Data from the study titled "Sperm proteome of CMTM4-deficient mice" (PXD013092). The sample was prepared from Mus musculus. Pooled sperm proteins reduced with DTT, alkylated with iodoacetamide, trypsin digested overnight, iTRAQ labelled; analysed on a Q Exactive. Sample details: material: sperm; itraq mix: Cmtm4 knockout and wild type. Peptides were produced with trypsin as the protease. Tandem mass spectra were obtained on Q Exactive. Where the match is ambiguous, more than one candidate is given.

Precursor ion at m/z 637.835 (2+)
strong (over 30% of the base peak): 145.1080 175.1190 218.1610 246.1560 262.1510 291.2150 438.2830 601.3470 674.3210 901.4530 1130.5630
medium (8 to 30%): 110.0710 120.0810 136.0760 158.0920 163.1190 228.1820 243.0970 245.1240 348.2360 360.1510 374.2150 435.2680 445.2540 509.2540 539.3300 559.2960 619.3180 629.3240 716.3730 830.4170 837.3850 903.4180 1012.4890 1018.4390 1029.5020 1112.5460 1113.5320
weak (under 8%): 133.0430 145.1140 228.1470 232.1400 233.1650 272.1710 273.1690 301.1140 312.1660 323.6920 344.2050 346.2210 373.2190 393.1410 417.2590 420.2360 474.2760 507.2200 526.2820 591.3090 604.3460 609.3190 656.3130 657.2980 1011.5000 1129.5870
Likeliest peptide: (+144.10)-TQANDYFK(+144.10)
P(correct): 0.99
Other contenders: -
PTMs: an iTRAQ 4-plex tag on the N-terminus and an iTRAQ 4-plex tag on K8
Theoretical neutral mass: 1273.6546 Da
Share of listed intensity explained: 55%
Cleavages seen: 7 of 7
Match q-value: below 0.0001
Protein: Serine/threonine-protein phosphatase 5 (Ppp5c, Q60676)
Protein positions: 33-40
Taxon: Mus musculus
Order not shown by the fragments: none
Peak labels: y1 = 291.2150 | y2 = 438.2830 | y3 = 601.3470 | tag ion = 145.1080 | b1 = 246.1560 | b5 = 674.3210 | a1 = 218.1610 | y6 = 901.4530 | b2 = 374.2150 | y5 = 830.4170 | imm Y = 136.0760 | y4 = 716.3730 | b3 = 445.2540 | b4 = 559.2960 | imm F = 120.0810 | y7 = 1029.5020 | y7-NH3 = 1012.4890 | prec-NH3^2 = 629.3240 | b6 = 837.3850 | a3 = 417.2590 | b5-NH3 = 657.2980 | int AND = 301.1140 | a2 = 346.2210 | y7-H2O = 1011.5000 | b5-H2O = 656.3130 | int NDY = 393.1410